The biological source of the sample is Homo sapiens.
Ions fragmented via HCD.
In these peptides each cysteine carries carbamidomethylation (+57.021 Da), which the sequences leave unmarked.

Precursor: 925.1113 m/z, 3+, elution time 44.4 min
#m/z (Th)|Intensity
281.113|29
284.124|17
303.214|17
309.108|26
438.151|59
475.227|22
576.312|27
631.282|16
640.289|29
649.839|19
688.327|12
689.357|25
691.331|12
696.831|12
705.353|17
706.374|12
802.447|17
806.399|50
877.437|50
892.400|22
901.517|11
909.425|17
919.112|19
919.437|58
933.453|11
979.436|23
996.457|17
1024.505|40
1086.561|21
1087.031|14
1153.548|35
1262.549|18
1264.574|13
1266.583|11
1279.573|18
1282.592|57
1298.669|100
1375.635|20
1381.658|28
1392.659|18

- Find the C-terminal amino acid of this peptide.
  Lysine, i.e. K.

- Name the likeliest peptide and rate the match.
  QLCAEHGISPEGIVEEFATEGTDRK [very high, 99%]

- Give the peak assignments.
  303.214: y2
576.312: y5
705.353: y6
806.399: y7
877.437: y8
1024.505: y9
1153.548: y10
1282.592: y11
1381.658: y12
691.331: y12(2+)
1266.583: y23(2+)
909.425: b8
996.457: b9
1279.573: b12
640.289: b12(2+)
1392.659: b13
696.831: b13(2+)
688.327: y6-NH3
1264.574: y11-H2O
892.400: b8-NH3
979.436: b9-NH3
1262.549: b12-NH3
631.282: b12-H2O(2+)
1375.635: b13-NH3
919.112: p-H2O(3+)
919.437: p-NH3(3+)
284.124: int PEG

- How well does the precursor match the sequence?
  theoretical_mz=925.1081; error=+3.5 ppm.